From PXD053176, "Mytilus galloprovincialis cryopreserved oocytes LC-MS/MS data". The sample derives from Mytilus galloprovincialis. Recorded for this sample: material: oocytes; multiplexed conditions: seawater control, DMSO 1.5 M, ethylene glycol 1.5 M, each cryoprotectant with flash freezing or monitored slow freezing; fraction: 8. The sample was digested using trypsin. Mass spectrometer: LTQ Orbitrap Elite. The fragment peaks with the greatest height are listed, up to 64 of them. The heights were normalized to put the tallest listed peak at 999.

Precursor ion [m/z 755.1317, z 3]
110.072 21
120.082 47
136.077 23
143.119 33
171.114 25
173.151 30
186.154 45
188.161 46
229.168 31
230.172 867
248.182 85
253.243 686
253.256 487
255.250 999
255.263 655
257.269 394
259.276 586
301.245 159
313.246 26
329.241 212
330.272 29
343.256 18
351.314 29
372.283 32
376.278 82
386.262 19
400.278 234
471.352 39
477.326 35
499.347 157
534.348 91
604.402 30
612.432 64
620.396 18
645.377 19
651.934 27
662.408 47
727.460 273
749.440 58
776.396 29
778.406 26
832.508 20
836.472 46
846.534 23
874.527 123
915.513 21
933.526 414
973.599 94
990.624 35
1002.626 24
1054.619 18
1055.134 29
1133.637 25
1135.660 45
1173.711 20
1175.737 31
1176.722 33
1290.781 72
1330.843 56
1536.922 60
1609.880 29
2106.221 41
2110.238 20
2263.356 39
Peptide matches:
1) (+229.16)-VAVLDFVK(+229.16)PSSQGTK(+229.16) (99%)
Mods: a TMT 6/10/11-plex tag on the N-terminus, a TMT 6/10/11-plex tag on K8 and a TMT 6/10/11-plex tag on K15; Elemental formula: C95[13C]12H178N21[15N]3O28; Calculated monoisotopic mass: 2262.3556 Da; Error: +7.8 ppm; Explained intensity: 41%; Cleavages seen: 14 of 14; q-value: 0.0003; From protein: thioredoxin-disulfide reductase (NADPH) (MGAL_10B034914, A0A8B6FNI6); Observed mass: 2262.373 Da
Peak assignments: 376.28 y1, 477.33 y2, 534.35 y3, 662.41 y4, 749.44 y5, 836.47 y6, 933.53 y7, 1290.78 y8, 1536.92 y10, 329.24 b1, 400.28 b2, 499.35 b3, 612.43 b4, 727.46 b5, 874.53 b6, 973.60 b7, 645.38 y4-NH3, 915.51 y7-H2O, 301.25 a1, 372.28 a2, 471.35 a3, 846.53 a6, 604.40 internal FVK(+229.16), 120.08 imm F, 230.17 whole tag